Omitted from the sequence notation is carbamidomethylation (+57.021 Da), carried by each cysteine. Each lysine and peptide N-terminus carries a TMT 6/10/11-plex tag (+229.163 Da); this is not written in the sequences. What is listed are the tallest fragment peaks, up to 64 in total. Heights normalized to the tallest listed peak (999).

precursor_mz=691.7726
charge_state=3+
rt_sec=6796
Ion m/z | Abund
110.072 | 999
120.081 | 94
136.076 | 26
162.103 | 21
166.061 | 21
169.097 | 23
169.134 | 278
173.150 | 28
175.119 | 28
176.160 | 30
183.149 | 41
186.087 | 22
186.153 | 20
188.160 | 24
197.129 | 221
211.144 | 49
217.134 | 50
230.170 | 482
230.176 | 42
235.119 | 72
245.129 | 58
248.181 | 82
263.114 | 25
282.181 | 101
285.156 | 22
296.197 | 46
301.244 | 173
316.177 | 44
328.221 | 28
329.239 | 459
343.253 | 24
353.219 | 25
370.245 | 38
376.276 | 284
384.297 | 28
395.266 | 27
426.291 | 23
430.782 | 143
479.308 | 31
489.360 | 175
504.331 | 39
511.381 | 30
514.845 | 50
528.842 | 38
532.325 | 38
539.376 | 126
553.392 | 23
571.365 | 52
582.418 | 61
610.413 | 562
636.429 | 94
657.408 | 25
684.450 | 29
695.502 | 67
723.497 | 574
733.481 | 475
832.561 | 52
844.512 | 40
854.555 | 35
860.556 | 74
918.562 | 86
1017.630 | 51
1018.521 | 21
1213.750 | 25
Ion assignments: y1 +K 376.276, y2 +L 489.360, y3 +F 636.429, y4 +P 733.481, y6 +GQ 918.562, y7 +V 1017.630, y9 +PV 1213.750, b1 +V 329.239, b2 +P 426.291, b3 +L 539.376, b4 +A 610.413, b5 +L 723.497, b6 +H 860.556, b6++ 430.782, b7++ +P 479.308, b8++ +V 528.842, y5-NH3 844.512, a1 301.244, a3 511.381, a4 582.418, a5 695.502, a6 832.561, internal-PV-CO 169.134, internal-PL-CO 183.149, internal-GQ 186.087, internal-PV 197.129, internal-PL 211.144, internal-PF-CO 217.134, internal-HP 235.119, internal-PF 245.129, internal-PLA 282.181, internal-VGQ 285.156, internal-PVV 296.197, internal-PVVG 353.219, internal-PLAL 395.266, internal-PLALH 532.325, H immonium 110.072, F immonium 120.081, intact tag 230.170
Best hit: VPLALHPVVGQPFLK
Probability correct: 99%
Lower-ranked matches: none
Modifications: only the fixed ones; Theoretical neutral mass: 2072.2916 Da; Precursor error: +2.1 ppm; Explained intensity: 89%; Bond coverage: 13 of 14; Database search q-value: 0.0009; Protein: Cyclin-dependent kinase 12 (CDK12, Q9NYV4); Position in protein: 1408-1422; Species: Homo sapiens

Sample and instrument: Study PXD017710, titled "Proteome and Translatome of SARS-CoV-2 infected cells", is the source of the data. The sample analysed here came from Homo sapiens. Conditions of this sample: run type: fraction series; material: cells; fraction: 8. The protease here was trypsin. Tandem mass spectra were obtained on Q Exactive HF by means of HCD fragmentation.